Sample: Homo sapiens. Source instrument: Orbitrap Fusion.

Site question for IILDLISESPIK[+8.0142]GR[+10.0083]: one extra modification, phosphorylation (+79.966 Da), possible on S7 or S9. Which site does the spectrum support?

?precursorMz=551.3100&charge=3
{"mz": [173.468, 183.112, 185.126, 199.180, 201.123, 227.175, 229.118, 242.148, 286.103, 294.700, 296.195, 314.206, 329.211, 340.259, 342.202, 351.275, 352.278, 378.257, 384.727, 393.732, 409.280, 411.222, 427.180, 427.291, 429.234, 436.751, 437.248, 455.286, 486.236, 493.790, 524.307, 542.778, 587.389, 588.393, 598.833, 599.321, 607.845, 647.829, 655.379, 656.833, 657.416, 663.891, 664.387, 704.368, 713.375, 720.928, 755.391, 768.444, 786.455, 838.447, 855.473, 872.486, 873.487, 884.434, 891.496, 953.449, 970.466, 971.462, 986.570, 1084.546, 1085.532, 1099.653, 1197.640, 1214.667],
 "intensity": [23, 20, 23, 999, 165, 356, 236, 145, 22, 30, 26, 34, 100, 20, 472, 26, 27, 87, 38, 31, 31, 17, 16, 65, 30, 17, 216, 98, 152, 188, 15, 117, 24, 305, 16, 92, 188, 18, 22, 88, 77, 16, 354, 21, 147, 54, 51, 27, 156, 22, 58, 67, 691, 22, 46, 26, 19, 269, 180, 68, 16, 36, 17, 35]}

S9 bears the modification, and the peptide is IILDLISES[+79.9663]PIK[+8.0142]GR[+10.0083]. y6 at 755.391 and y7 at 884.434: consistent with S9, not with S7.

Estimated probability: 0.99
Annotated peaks:
199.180  a2
873.487  y8-H3PO4
342.202  internal ILD
227.175  b2
664.387  y12-H3PO4++
588.393  y5
971.462  y8
229.118  internal LD
437.248  y8-H3PO4++
493.790  y9-H3PO4++
607.845  y11-H3PO4++
986.570  y9-H3PO4
201.123  internal IS
786.455  y7-H3PO4
486.236  y8++
713.375  y12++
242.148  y2
542.778  y9++
329.211  y6-H3PO4++
455.286  b4
599.321  y10++
656.833  y11++
378.257  y3
657.416  y6-H3PO4
1084.546  y9
427.291  a4
720.928  y13-H3PO4++
755.391  y6
1099.653  y10-H3PO4
314.206  internal LIS
393.732  y7-H3PO4++
294.700  y5++
429.234  internal DLIS
296.195  internal LIS-H2O
953.449  y8-H2O
185.126  y1
884.434  y7
704.368  y12-H2O++
183.112  internal IS-H2O
340.259  b3
647.829  y11-H2O++
1197.640  y10
1085.532  y9 iso1